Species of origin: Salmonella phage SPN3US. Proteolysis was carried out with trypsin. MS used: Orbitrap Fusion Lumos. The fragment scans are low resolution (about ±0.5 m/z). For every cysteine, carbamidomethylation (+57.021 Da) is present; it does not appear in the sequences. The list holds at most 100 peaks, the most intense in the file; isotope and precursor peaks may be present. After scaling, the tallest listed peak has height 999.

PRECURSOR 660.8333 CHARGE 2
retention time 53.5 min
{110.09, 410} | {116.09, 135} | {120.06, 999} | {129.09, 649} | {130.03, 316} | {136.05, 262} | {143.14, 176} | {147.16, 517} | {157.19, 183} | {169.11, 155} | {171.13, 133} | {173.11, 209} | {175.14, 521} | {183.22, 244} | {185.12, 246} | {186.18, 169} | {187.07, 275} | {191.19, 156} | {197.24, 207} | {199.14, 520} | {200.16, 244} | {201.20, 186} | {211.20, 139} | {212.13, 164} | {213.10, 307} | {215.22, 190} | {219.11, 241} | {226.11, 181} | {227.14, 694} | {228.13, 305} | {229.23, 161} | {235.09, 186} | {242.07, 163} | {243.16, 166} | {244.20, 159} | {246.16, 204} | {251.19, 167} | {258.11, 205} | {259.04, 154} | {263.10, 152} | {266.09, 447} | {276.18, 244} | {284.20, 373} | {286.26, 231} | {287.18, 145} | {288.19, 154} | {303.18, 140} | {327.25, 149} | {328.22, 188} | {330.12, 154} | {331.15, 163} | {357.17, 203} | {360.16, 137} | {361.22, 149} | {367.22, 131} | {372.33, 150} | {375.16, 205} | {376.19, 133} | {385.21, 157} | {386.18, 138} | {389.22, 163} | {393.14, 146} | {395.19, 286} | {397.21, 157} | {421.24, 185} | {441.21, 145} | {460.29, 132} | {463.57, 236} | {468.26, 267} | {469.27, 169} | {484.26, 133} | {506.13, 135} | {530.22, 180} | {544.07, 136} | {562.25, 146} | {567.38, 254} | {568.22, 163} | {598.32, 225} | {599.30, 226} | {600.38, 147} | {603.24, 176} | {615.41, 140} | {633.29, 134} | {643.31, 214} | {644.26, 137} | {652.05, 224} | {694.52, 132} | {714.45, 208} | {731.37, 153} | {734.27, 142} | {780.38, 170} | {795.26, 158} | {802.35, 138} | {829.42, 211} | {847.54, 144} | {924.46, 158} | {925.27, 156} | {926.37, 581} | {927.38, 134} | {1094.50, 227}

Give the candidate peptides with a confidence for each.
1. (-17.03)-QGPEPDFVALHK: very strong, 99%

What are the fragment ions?
ion	m/z
imm. F	120.06
y1-H2O	129.09
y8	926.37
y1	147.16
b3	266.09
imm. H	110.09
y2	284.20
b4	395.19
y4	468.26
y5	567.38
precursor-H2O²⁺	652.05
y7	829.42
y6	714.45
b9	924.46
y3	397.21
b2	169.11
y8 13C	927.38
a4	367.22

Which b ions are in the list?
b2, b3, b4 and b9.

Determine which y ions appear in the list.
y1, y2, y3, y4, y5, y6, y7 and y8.

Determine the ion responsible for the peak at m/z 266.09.
The peak at m/z 266.09 is b3: the first 3 residues (QGP), charge 1+.